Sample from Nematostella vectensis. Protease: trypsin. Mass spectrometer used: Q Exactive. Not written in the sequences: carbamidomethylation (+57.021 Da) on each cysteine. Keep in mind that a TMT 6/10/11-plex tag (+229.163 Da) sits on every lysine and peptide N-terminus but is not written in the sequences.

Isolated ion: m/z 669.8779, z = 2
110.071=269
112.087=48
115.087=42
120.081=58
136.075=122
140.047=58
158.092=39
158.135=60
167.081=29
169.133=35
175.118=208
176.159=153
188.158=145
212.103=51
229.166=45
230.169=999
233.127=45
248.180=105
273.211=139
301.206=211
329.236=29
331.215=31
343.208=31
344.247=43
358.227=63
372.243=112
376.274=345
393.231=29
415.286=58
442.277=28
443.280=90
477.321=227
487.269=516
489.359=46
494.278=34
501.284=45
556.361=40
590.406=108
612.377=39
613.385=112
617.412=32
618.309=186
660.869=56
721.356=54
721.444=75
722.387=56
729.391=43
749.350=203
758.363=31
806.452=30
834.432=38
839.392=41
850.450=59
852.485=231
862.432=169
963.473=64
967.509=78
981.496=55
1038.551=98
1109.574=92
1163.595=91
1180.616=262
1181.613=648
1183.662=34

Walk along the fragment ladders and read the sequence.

Precursor m/z 669.8779 at 2+ works out to 1337.741 Da neutral mass.

The y ladder begins at 19.018 (water plus a proton) and is read from the C-terminus:
y1 376.274: +357.256 = K(+229.16)
y2 477.321: +101.047 = T
y3 590.406: +113.085 = L/I
y4 721.444: +131.038 = M
y5 852.485: +131.041 = M
y6 967.509: +115.024 = D
y7 1038.551: +71.042 = A
What is left from the last y ion to MH+: 300.20 = A with the terminal +229.16

We read the b series from the N-terminus, starting from a proton (1.007):
b1 301.206: +300.199 = A with the terminal +229.16
b2 372.243: +71.037 = A
b3 487.269: +115.026 = D
b4 618.309: +131.040 = M
b5 749.350: +131.041 = M
b6 862.432: +113.082 = L/I
b7 963.473: +101.041 = T
The last b ion falls 357.26 short of MH+ minus water, which corresponds to K(+229.16)

Match: AADMMLTK, calculated mass 1337.745 Da. The ladders do not distinguish L from I.

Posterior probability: 99%
Matched peaks:
- cleaved tag, 230.17
- a_1, 273.21
- b_1, 301.21
- a_2, 344.25
- b_2, 372.24
- y_1, 376.27
- y_2, 477.32
- b_3, 487.27
- y_3, 590.41
- b_4, 618.31
- precursor-H2O²⁺, 660.87
- a_5, 721.36
- y_4, 721.44
- b_5, 749.35
- a_6, 834.43
- y_5, 852.49
- b_6, 862.43
- b_7, 963.47
- y_6, 967.51
- y_7, 1038.55